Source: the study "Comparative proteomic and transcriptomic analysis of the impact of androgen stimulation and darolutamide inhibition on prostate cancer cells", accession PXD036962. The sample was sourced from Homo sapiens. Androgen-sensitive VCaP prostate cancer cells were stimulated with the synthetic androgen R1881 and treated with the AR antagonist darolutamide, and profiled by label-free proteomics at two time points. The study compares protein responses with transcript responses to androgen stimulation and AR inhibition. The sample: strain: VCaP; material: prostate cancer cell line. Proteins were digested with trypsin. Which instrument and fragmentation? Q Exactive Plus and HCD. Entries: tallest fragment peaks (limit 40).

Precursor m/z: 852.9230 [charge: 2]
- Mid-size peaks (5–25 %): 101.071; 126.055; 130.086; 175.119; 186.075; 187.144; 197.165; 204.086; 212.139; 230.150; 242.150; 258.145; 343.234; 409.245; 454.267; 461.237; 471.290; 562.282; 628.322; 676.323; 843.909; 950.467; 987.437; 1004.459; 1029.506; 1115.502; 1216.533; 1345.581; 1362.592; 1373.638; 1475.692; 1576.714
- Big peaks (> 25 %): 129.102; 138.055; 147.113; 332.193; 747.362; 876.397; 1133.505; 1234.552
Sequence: KTLQTEQEANTEGQK (almost certain)
Mods: none
Elemental formula: C69H117N21O29
Monoisotopic mass: 1703.8326 Da
Protein: A-kinase anchor protein 9 (AKAP9, Q99996)
Measured neutral mass: 1703.831 Da
Peak identities: 101.071 [imm. Q] | 129.102 [y1-H2O] | 130.086 [y1-NH3] | 147.113 [y1] | 212.139 [b2-H2O] | 230.150 [b2] | 242.150 [int. LQ] | 258.145 [y2-NH3] | 332.193 [y3] | 343.234 [b3] | 454.267 [b4-NH3] | 461.237 [y4] | 471.290 [b4] | 562.282 [y5] | 676.323 [y6] | 747.362 [y7] | 843.909 [precursor-H2O++] | 876.397 [y8] | 987.437 [y9-NH3] | 1004.459 [y9] | 1029.506 [b9] | 1115.502 [y10-H2O] | 1133.505 [y10] | 1216.533 [y11-H2O] | 1234.552 [y11] | 1345.581 [y12-NH3] | 1362.592 [y12] | 1373.638 [b12] | 1475.692 [y13]